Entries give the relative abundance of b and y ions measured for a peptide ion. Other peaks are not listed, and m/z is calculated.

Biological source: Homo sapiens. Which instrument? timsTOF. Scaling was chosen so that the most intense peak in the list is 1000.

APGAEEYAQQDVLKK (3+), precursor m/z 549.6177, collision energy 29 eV
426.20=1000 b5
739.88=779 y13++
429.76=718 y7++
675.85=656 y11++
917.40=656 b9
555.24=618 b6
730.45=611 y6
465.27=603 y8++
602.39=588 y5
487.36=573 y4
718.30=565 b7
929.54=565 y8
788.40=542 y14++
711.37=519 y12++
858.50=496 y7
789.34=298 b8
1421.73=84 y12

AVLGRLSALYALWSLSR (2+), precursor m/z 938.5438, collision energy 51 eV
768.47=1000 b8
610.40=884 b6
995.53=667 y8
1044.62=420 b10
881.56=333 b9

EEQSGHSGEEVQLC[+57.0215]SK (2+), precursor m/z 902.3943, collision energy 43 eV
755.30=1000 b7
668.26=918 b6
635.32=745 y5
1070.40=745 b10
474.18=633 b4
234.14=592 y2
507.26=592 y4
1169.47=592 b11
394.18=561 y3
734.39=541 y6
863.43=541 y7
1136.53=510 y10
941.36=398 b9
1417.64=255 y13

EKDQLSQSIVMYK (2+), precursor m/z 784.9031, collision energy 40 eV
614.31=1000 b5
1196.63=866 y10
540.29=761 y4
258.14=605 b2
441.22=542 y3
501.23=465 b4
310.18=401 y2
740.40=401 y6
1128.59=289 b10
868.46=232 y7
1259.63=141 b11
1068.58=92 y9
955.49=63 y8

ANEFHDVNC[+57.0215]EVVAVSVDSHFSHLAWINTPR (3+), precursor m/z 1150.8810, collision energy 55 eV
1129.00=1000 b20++
890.45=683 y15++
857.46=514 y7
783.40=479 y13++
1297.59=444 b23++
933.97=437 y16++
836.38=423 b15++
487.26=401 y4
786.43=387 y6
462.20=380 b4
1319.65=373 y23++
599.26=345 b5
1426.69=338 y25++
1087.43=289 b9
1341.71=246 y11
970.55=190 y8
1194.64=134 y10

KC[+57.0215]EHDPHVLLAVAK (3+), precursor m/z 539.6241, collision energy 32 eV
670.26=1000 b5
335.63=658 b5++
614.42=521 y6
650.83=511 b11++
600.35=498 y11++
474.31=479 y9++
767.31=470 b6
558.77=443 b9++
452.69=429 b7++
502.22=397 b8++
555.23=379 b4
615.31=375 b10++
735.88=375 b13++
418.18=347 b3
317.22=343 y3
388.26=329 y4
713.49=283 y7
1116.53=260 b9
425.78=256 y8++
947.60=219 y9
1003.44=205 b8
501.34=183 y5
904.37=151 b7
850.55=132 y8

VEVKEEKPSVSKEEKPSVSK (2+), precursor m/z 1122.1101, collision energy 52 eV
939.51=1000 b8
456.28=917 b4
645.39=620 y6
842.46=504 b7
333.21=488 y3
714.37=438 b6
517.30=397 y5

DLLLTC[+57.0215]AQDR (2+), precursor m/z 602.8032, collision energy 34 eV
750.32=1000 y6
863.40=771 y7
649.27=473 y5
976.49=348 y8
418.20=287 y3
455.29=247 b4
229.12=226 b2
342.20=213 b3
489.24=168 y4
787.40=73 b7
716.36=64 b6

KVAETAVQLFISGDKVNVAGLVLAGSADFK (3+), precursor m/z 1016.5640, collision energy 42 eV
294.18=1000 y2
843.97=948 b16++
529.30=819 b5
600.34=819 b6
1177.18=707 b23++
794.96=689 y16++
1020.57=664 y10
730.39=612 b14++
1071.10=612 b21++
986.05=552 b19++
480.25=517 y4
567.28=509 y5
907.49=509 y9
827.46=500 b8
1077.59=500 y11
624.30=483 y6
428.25=457 b4
940.55=431 b9
1120.64=431 b22++
1410.76=422 y28++
695.34=379 y7
699.40=362 b7
808.42=259 y8
1148.63=233 y12